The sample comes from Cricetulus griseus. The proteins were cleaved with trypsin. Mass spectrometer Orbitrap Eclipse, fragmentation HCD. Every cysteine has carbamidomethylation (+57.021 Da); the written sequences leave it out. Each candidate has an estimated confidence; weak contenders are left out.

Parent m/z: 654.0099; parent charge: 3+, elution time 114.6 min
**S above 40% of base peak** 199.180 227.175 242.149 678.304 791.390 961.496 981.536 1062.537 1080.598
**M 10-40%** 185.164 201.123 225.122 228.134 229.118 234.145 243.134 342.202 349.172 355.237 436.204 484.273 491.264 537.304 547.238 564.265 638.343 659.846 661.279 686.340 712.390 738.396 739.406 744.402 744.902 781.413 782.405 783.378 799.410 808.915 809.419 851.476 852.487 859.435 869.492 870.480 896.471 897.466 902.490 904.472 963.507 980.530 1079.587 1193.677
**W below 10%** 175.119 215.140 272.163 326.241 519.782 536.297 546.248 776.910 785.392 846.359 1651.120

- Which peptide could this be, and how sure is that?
  LQLELDSVTGLLNQSDSK
Reliability: very high, 99%
Alternative assignments: -

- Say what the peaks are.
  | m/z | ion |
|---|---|
| 199.180 | LL-CO internal |
| 201.123 | VT internal |
| 215.140 | LE-CO internal |
| 225.122 | b2-NH3 |
| 227.175 | LL internal |
| 228.134 | LN internal |
| 229.118 | LD internal |
| 234.145 | y2 |
| 242.149 | b2 |
| 243.134 | LE internal |
| 349.172 | y3 |
| 355.237 | b3 |
| 436.204 | y4 |
| 484.273 | b4 |
| 546.248 | y5-H2O |
| 547.238 | y5-NH3 |
| 564.265 | y5 |
| 661.279 | y6-NH3 |
| 678.304 | y6 |
| 712.390 | b6 |
| 781.413 | b7-H2O |
| 782.405 | b7-NH3 |
| 791.390 | y7 |
| 799.410 | b7 |
| 904.472 | y8 |
| 961.496 | y9 |
| 981.536 | b9-H2O |
| 1062.537 | y10 |

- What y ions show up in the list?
  y2, y3, y4, y5, y6, y7, y8, y9 and y10.

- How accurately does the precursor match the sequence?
  A theoretical m/z of 654.0126 puts the error at -4.2 ppm.